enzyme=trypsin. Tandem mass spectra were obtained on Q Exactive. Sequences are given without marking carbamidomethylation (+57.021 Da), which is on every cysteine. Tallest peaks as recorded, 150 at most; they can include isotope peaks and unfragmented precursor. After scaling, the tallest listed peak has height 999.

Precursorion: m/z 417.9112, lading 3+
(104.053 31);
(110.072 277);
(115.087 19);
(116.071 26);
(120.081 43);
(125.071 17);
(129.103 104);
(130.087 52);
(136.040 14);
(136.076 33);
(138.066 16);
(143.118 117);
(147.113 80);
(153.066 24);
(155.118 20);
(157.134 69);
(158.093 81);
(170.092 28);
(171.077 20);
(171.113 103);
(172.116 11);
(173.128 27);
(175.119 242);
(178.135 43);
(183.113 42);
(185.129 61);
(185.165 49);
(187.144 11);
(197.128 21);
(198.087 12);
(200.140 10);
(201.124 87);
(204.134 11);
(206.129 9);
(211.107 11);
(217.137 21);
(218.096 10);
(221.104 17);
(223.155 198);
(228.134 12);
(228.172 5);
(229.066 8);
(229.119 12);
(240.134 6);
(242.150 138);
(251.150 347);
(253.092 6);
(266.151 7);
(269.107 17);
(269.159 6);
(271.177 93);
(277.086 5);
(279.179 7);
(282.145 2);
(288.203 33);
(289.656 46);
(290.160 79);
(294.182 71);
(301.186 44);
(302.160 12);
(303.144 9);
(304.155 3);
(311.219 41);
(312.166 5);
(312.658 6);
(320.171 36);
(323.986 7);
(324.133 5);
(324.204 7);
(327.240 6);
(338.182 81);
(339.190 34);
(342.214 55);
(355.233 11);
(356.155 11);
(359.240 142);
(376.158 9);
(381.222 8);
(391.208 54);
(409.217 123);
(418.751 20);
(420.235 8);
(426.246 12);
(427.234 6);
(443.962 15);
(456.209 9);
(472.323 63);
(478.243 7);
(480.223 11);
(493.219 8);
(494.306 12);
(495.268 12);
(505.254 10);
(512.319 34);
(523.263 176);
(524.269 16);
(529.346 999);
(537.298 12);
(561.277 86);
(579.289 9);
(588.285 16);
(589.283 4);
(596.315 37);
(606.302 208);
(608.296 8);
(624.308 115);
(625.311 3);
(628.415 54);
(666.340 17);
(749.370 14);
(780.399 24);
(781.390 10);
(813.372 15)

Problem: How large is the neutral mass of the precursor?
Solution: 1250.712 Da, which is the difference m/z − 1.00728 multiplied by 3.

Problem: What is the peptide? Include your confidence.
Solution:
- HLSANTVGIALR (prob. 99%)

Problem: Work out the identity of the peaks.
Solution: 110.072 Imm-H, 143.118 internal GI-CO, 157.134 internal IA-CO, 158.093 y(1)-NH3, 171.113 internal GI, 172.116 internal GI 13C, 173.128 internal LS-CO, 175.119 y(1), 183.113 internal LS-H2O, 185.129 internal IA, 201.124 internal LS, 223.155 a(2), 242.150 internal GIA, 251.150 b(2), 271.177 y(2)-NH3, 288.203 y(2), 312.658 b(6)^2+, 320.171 b(3)-H2O, 338.182 b(3), 342.214 y(3)-NH3, 355.233 internal GIAL, 359.240 y(3), 381.222 a(4), 391.208 b(4)-H2O, 409.217 b(4), 472.323 y(4), 495.268 a(5), 505.254 b(5)-H2O, 512.319 y(5)-NH3, 523.263 b(5), 524.269 b(5) 13C, 529.346 y(5), 596.315 a(6), 606.302 b(6)-H2O, 624.308 b(6), 625.311 b(6) 13C, 628.415 y(6), 780.399 b(8)